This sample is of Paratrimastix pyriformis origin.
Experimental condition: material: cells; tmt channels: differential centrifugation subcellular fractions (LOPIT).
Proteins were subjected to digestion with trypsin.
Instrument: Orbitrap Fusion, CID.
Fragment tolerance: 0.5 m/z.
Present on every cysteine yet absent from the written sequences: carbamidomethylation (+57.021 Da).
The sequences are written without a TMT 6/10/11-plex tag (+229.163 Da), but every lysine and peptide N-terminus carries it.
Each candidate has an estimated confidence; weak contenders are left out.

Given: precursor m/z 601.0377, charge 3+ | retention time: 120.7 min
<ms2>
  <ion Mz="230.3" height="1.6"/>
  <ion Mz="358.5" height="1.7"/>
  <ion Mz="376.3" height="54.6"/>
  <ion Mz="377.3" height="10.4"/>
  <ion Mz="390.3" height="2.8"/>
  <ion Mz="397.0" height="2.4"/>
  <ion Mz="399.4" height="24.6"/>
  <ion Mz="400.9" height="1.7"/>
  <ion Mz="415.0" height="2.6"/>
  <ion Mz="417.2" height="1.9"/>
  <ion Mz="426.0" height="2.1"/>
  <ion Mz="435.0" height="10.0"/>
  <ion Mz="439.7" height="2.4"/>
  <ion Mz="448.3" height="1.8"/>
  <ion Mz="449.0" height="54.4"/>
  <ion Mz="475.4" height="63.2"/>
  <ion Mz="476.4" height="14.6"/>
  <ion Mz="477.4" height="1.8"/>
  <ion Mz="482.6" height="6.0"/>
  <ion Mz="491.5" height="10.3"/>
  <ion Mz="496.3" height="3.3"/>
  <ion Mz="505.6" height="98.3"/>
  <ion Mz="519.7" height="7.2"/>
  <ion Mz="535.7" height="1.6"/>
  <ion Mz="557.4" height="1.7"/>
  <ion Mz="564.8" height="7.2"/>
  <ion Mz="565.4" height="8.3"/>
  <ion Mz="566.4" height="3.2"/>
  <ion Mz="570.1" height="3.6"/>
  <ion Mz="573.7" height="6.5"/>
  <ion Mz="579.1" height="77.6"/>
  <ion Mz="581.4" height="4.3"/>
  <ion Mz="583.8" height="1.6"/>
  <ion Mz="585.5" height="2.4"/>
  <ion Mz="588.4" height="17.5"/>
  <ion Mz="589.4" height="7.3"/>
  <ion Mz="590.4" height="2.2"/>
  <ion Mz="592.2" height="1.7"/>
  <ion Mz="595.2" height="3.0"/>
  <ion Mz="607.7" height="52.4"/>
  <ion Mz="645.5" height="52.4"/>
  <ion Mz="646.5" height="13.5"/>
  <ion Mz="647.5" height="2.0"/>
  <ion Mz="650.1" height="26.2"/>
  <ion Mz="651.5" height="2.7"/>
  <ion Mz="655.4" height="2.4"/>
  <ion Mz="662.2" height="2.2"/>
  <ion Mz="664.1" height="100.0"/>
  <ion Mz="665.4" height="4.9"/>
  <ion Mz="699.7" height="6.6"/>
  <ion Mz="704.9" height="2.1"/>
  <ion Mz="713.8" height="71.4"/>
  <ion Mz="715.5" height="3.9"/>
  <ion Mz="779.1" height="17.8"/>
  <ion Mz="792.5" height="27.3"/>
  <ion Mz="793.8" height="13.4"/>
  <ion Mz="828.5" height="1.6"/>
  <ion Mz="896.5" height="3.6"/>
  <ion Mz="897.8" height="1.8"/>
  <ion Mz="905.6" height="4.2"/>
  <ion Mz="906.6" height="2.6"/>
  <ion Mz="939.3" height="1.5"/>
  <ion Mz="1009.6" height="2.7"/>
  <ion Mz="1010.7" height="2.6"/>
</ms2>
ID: TIHTDVLFGLVK - 0.99
PTMs: only the fixed ones
Chemical formula: C79[13C]8H143N17[15N]2O21
Theoretical neutral mass: 1800.0915 Da
Error: -0.1 ppm
Bond coverage: 8 of 11
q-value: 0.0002
Organism: Paratrimastix pyriformis
Order not fixed by the main ion series: T1-H3, T4-D5
Marked peaks:
  376.3 y1
  377.3 y1 M+1
  399.4 b5++
  449.0 b6++
  475.4 y2
  476.4 y2 M+1
  496.3 b7-H2O++
  505.6 b7++
  579.1 b8++
  581.4 b3
  588.4 y3
  589.4 y3 M+1
  607.7 b9++
  645.5 y4
  646.5 y4 M+1
  664.1 b10++
  713.8 b11++
  792.5 y5
  896.5 b6
  905.6 y6
  906.6 y6 M+1
  1009.6 b7